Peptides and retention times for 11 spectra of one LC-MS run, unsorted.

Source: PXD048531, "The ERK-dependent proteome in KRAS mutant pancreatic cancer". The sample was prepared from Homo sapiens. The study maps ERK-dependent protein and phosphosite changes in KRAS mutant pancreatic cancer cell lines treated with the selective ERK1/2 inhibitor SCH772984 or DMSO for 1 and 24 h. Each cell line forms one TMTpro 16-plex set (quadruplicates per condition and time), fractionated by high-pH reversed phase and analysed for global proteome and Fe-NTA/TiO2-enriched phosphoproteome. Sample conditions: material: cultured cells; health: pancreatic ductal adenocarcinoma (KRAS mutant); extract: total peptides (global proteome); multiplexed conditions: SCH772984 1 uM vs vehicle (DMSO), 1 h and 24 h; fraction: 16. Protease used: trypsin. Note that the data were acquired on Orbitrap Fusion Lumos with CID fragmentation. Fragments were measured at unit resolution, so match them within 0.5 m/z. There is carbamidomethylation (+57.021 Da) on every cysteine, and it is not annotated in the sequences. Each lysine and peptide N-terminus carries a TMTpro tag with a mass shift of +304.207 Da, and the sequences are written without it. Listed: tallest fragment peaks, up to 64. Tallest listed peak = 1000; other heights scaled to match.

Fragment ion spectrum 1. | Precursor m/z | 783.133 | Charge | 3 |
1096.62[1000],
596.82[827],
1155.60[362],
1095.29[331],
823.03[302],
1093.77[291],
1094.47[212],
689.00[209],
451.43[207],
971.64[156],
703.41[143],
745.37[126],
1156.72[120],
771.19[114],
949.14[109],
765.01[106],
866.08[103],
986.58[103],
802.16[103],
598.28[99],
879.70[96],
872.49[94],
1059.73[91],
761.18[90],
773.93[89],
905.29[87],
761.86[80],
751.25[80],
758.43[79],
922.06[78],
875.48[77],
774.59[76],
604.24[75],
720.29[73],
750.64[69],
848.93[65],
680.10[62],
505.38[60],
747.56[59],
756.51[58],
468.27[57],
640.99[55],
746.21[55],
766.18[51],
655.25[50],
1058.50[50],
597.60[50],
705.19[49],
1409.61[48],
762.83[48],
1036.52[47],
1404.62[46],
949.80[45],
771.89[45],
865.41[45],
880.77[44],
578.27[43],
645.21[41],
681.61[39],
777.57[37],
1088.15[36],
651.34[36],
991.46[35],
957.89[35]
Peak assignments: 451.43: y1, 598.28: y2, 745.37: y3, 971.64: y5, 1058.50: y6, 1155.60: y7, 578.27: y7++, 823.03: y9++, 872.49: y10++, 922.06: y11++, 986.58: y12++, 505.38: b2, 604.24: b3, 703.41: b4, 596.82: b6++, 689.00: b8++, 802.16: b10++, 875.48: b11++, 949.14: b12++, 746.21: y3 M+1, 1156.72: y7 M+1
Best hit: AEVVGKPSPEFFK (99%)
Recorded at 81.4 min

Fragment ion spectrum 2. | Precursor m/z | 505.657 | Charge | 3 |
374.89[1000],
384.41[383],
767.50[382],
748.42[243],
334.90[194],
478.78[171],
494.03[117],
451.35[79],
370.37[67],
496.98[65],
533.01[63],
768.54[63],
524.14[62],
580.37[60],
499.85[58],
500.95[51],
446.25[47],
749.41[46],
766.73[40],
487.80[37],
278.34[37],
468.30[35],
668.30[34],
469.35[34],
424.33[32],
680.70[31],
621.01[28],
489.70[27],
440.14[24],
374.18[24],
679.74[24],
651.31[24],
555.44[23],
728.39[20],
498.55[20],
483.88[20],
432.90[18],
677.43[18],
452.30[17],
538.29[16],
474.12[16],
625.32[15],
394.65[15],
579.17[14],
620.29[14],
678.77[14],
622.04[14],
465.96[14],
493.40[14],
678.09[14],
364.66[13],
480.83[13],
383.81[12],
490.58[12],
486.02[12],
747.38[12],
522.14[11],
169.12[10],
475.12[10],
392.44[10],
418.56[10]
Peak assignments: 451.35: y1, 580.37: y2, 651.31: y3, 748.42: y4, 374.89: y4++, 555.44: b2, 334.90: b3++, 767.50: b4, 384.41: b4++, 468.30: b6++, 533.01: b7++, 452.30: y1 M+1, 749.41: y4 M+1, 768.54: b4 M+1
Best hit: LHLVPAEK (99%)
Recorded at 54.7 min

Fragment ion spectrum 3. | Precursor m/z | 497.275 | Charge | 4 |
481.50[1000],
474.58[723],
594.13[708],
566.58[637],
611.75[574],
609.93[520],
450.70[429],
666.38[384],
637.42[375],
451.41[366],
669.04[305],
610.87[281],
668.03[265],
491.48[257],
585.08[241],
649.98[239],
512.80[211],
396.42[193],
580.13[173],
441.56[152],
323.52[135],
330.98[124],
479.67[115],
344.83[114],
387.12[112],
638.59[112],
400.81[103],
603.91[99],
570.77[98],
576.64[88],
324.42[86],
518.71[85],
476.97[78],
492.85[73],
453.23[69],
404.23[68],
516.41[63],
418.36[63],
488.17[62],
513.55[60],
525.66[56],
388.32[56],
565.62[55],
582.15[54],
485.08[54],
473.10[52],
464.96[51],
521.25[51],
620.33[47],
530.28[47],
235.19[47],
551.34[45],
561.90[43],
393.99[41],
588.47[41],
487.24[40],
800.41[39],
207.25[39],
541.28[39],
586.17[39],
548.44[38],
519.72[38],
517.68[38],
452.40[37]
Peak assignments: 451.41: y1, 566.58: y2, 637.42: y3, 800.41: y4, 400.81: y4++, 576.64: y7++, 649.98: y8++, 479.67: y9+++, 551.34: b2, 344.83: b3++, 594.13: b7++, 396.42: b7+++, 450.70: b8+++, 548.44: y2-H2O, 585.08: b7-H2O++, 666.38: b8-H2O++, 474.58: b9+++ or b5++, 638.59: y3 M+1
Best hit: M[Oxidation]VHFLTHYADK (99%)
Recorded at 58.4 min

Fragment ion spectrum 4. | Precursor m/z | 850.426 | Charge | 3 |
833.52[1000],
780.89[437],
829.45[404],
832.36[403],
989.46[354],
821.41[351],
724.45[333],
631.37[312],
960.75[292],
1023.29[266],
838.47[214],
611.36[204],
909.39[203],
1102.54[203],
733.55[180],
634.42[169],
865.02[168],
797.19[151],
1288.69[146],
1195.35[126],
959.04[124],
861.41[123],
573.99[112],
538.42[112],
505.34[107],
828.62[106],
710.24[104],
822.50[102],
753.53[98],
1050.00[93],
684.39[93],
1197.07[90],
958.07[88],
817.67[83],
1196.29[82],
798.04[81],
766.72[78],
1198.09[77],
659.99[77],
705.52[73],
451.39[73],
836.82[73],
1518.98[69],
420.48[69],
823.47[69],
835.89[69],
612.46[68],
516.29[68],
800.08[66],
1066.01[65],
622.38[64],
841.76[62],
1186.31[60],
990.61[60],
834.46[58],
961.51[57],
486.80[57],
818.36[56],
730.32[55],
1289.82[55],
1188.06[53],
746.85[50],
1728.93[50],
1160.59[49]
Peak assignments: 505.34: y4, 634.42: y5, 733.55: y6, 861.41: y7, 989.46: y8, 1102.54: y9, 1288.69: y10, 1518.98: y12, 1728.93: y14, 865.02: y14++, 1066.01: y17++, 420.48: b1, 684.39: b3, 821.41: b4, 516.29: b6++, 573.99: b7++, 631.37: b8++, 724.45: b9++, 780.89: b10++, 909.39: b12++, 1023.29: b14++, 1188.06: b17++, 835.89: b11-H2O++, 822.50: b4 M+1, 990.61: y8 M+1, 1289.82: y10 M+1
Best hit: DTYHPLDDWIQQVETTQR (99%)
Recorded at 97.9 min

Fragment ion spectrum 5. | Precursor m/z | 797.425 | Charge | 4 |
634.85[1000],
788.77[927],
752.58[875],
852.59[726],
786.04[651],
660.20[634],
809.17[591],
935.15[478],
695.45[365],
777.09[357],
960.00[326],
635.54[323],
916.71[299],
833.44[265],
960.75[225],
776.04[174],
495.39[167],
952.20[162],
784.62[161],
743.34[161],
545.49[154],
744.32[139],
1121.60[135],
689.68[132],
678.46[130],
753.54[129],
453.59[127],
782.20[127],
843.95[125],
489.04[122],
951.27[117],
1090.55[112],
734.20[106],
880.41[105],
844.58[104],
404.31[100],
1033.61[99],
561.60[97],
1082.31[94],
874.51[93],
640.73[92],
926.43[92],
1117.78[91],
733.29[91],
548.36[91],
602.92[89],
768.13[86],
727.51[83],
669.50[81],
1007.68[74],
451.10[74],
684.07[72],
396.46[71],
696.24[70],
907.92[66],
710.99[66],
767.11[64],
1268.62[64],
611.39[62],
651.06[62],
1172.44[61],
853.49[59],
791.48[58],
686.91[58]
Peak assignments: 548.36: y2, 791.48: y4, 396.46: y4++, 489.04: y6++, 545.49: y7++, 602.92: y8++, 660.20: y9++, 695.45: y10++, 752.58: y11++, 809.17: y12++, 852.59: y13++, 916.71: y14++, 611.39: y14+++, 960.00: y15++, 640.73: y15+++, 1033.61: y16++, 689.68: y16+++, 1090.55: y17++, 727.51: y17+++, 1172.44: y18++, 404.31: b1, 743.34: b5, 844.58: b6, 1007.68: b7, 1121.60: b8, 1268.62: b9, 786.04: b12++, 935.15: b15++, 777.09: b12-H2O++
Best hit: VGPNATYNFSQSLNANDLANSRPK (99%)
Recorded at 80.2 min

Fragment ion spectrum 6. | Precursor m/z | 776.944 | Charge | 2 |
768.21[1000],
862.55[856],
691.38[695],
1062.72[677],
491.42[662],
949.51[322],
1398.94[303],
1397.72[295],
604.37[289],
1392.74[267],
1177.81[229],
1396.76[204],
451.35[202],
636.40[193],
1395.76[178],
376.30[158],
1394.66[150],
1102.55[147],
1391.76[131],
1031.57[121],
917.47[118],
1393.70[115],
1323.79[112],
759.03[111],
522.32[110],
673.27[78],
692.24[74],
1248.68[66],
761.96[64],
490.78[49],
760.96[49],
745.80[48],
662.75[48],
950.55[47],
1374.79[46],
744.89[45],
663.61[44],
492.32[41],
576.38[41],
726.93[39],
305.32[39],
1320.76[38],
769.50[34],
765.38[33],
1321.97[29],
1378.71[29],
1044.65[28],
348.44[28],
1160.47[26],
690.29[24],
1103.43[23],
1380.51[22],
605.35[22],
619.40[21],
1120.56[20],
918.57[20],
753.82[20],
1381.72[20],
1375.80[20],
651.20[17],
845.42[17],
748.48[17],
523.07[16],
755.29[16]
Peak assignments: 451.35: y1, 522.32: y2, 636.40: y3, 765.38: y4, 862.55: y5, 949.51: y6, 1062.72: y7, 1177.81: y8, 376.30: b1, 491.42: b2, 604.37: b3, 691.38: b4, 917.47: b6, 1031.57: b7, 1102.55: b8, 619.40: y3-NH3, 748.48: y4-NH3, 1044.65: y7-H2O, 576.38: a3, 768.21: precursor-H2O++, 492.32: b2 M+1, 605.35: b3 M+1, 692.24: b4 M+1, 918.57: b6 M+1, 950.55: y6 M+1, 1103.43: b8 M+1
Best hit: ADLSPENAK (99%)
Recorded at 44.1 min

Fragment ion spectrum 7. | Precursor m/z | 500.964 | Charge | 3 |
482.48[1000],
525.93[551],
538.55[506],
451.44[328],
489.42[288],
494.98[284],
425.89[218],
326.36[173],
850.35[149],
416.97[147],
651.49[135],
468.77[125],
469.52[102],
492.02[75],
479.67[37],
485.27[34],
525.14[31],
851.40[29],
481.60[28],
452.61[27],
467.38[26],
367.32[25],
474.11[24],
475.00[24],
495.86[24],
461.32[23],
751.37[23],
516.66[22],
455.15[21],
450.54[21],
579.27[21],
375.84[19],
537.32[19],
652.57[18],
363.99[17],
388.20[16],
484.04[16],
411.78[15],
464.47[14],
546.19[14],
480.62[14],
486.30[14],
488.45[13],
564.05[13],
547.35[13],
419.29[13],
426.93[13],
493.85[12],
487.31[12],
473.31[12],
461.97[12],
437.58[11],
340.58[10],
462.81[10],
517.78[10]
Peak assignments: 451.44: y1, 538.55: y2, 651.49: y3, 326.36: y3++, 751.37: b4, 850.35: b5, 425.89: b5++, 482.48: b6++, 525.93: b7++, 416.97: b5-H2O++, 494.98: precursor-H2O+++, 452.61: y1 M+1, 652.57: y3 M+1, 851.40: b5 M+1
Best hit: TEESVISK (99%)
Recorded at 46.0 min

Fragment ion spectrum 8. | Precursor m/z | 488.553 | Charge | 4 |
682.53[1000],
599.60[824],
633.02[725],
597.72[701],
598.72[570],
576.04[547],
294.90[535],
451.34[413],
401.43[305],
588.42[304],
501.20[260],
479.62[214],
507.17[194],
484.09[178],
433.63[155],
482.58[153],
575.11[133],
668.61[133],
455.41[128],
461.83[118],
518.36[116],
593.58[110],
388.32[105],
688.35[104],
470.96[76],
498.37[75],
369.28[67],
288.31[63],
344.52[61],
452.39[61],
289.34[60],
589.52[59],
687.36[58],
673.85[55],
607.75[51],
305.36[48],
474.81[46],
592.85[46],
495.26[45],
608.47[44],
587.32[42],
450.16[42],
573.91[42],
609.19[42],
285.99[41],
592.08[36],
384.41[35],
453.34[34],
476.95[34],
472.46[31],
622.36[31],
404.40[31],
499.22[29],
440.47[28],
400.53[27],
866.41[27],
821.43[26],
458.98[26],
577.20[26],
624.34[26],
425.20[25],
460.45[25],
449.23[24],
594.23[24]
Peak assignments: 451.34: y1, 588.42: y2, 294.90: y2++, 687.36: y3, 401.43: y4++, 433.63: b2++, 461.83: b3++, 518.36: b4++, 576.04: b5++, 633.02: b6++, 682.53: b7++, 501.20: b8+++, 484.09: precursor-H2O++++, 452.39: y1 M+1, 589.52: y2 M+1
Best hit: KQGLDNVHK (99%)
Recorded at 37.6 min

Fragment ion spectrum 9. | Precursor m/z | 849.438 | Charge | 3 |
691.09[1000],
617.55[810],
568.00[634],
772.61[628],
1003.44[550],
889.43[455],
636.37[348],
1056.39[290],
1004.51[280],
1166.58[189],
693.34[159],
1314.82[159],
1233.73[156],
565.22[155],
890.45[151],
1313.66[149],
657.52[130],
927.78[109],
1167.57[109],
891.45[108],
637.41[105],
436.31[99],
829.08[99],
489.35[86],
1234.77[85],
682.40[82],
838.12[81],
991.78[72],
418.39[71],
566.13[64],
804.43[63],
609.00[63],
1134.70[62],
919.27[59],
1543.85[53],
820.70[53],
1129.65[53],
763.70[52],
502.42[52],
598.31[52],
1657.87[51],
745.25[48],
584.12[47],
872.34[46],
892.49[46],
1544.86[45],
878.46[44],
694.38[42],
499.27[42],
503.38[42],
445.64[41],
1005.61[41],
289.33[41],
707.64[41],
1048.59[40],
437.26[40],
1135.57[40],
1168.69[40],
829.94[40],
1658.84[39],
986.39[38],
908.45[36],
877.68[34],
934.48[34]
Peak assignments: 436.31: y3, 565.22: y4, 693.34: y5, 889.43: y7, 1003.44: y8, 502.42: y8++, 1166.58: y9, 1313.66: y10, 657.52: y10++, 418.39: b1, 489.35: b2, 636.37: b3, 1005.61: b7, 1134.70: b8, 568.00: b8++, 1233.73: b9, 617.55: b9++, 691.09: b10++, 1543.85: b11, 772.61: b11++, 1657.87: b12, 927.78: b14++, 1129.65: b17++, 872.34: y7-NH3, 986.39: y8-NH3, 437.26: y3 M+1, 566.13: y4 M+1, 637.41: b3 M+1, 694.38: y5 M+1, 890.45: y7 M+1, 1004.51: y8 M+1, 1135.57: b8 M+1, 1167.57: y9 M+1, 1234.77: b9 M+1, 1544.86: b11 M+1, 1658.84: b12 M+1
Best hit: IAFPSANEVFYNPVQEFNR (99%)
Recorded at 107.2 min

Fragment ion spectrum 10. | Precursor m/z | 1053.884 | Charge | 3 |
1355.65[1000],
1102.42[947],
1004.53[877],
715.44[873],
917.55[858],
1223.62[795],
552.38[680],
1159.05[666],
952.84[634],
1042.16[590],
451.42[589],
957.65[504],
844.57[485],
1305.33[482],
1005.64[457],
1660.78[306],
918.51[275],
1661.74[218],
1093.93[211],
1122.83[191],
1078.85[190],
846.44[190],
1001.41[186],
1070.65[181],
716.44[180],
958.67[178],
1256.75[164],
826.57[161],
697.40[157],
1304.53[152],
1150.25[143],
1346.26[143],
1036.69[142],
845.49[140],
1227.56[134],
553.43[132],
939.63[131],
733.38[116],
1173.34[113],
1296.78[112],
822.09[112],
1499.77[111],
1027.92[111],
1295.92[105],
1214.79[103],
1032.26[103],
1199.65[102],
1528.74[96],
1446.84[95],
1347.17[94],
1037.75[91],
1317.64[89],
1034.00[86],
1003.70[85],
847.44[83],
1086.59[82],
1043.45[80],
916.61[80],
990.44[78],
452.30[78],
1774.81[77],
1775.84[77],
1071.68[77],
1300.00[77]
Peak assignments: 451.42: y1, 552.38: y2, 715.44: y3, 844.57: y4, 957.65: y5, 1070.65: y6, 1199.65: y7, 1256.75: y8, 1499.77: y10, 1078.85: y16++, 733.38: b3, 846.44: b4, 917.55: b5, 1004.53: b6, 1317.64: b9, 1446.84: b10, 1660.78: b12, 1774.81: b13, 952.84: b14++, 1102.42: b17++, 1159.05: b18++, 1304.53: b20++, 1355.65: b21++, 697.40: y3-H2O, 826.57: y4-H2O, 939.63: y5-H2O, 822.09: b12-H2O++, 1036.69: b16-H2O++, 1295.92: b20-H2O++, 1346.26: b21-H2O++, 452.30: y1 M+1, 553.43: y2 M+1, 716.44: y3 M+1, 845.49: y4 M+1, 847.44: b4 M+1, 918.51: b5 M+1, 958.67: y5 M+1, 1005.64: b6 M+1, 1071.68: y6 M+1, 1661.74: b12 M+1, 1775.84: b13 M+1
Best hit: QWNLASPSEETLNEGEILEYTK (99%)
Recorded at 105.8 min

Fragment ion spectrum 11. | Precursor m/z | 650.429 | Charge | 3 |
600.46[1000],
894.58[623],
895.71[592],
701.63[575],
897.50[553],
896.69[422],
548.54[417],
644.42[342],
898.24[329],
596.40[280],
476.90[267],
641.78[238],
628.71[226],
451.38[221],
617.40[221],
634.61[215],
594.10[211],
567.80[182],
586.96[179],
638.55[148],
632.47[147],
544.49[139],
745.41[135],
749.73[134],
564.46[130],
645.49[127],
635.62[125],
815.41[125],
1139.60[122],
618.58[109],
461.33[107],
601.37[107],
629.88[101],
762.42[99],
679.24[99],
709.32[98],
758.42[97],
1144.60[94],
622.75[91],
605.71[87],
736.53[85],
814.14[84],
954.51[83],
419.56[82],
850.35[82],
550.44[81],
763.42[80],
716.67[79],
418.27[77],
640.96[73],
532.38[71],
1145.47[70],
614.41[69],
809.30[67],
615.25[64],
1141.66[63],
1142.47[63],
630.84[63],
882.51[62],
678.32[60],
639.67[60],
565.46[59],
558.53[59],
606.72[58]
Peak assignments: 451.38: y1, 548.54: y2, 567.80: y5++, 596.40: y6++, 532.38: b2, 758.42: b4, 815.41: b5, 701.63: b8++, 894.58: b6-H2O, 617.40: a3, 644.42: precursor-H2O+++
Best hit: NLLLGPGKPK (98%)
Recorded at 72.0 min